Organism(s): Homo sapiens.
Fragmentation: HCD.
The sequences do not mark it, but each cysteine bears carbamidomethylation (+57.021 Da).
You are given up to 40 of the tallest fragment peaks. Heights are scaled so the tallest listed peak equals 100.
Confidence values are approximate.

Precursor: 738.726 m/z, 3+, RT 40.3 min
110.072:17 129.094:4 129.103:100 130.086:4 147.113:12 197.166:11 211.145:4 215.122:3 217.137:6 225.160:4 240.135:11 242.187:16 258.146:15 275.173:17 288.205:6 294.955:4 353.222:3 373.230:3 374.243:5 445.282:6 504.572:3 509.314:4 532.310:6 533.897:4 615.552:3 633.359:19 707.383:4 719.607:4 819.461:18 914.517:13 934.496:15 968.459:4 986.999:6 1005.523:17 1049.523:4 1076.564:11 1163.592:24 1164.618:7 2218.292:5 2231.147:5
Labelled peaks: 147.113 = y1; 275.173 = y2; 374.243 = y3; 445.282 = y4; 532.310 = y5; 633.359 = y6; 819.461 = y8; 934.496 = y9; 1005.523 = y10; 1076.564 = y11; 1163.592 = y12; 707.383 = y14^2; 986.999 = y20^2; 242.187 = b2; 373.230 = b3; 914.517 = b9; 129.103 = y1-18; 130.086 = y1-17; 258.146 = y2-17; 225.160 = b2-17; 110.072 = H immonium
ID: KIMGGNSILHSAADSVTSAVQK
Conf.: 99%
Mods: none
Chemical formula: C93H160N28O32S
Bond coverage: 15 of 21
Protein match: Syntaxin-binding protein 6 (STXBP6, Q8NFX7)
Location: 147-168
Organism: Homo sapiens
Stretches of unproven order: K1-I2, G4-I8, S15-V16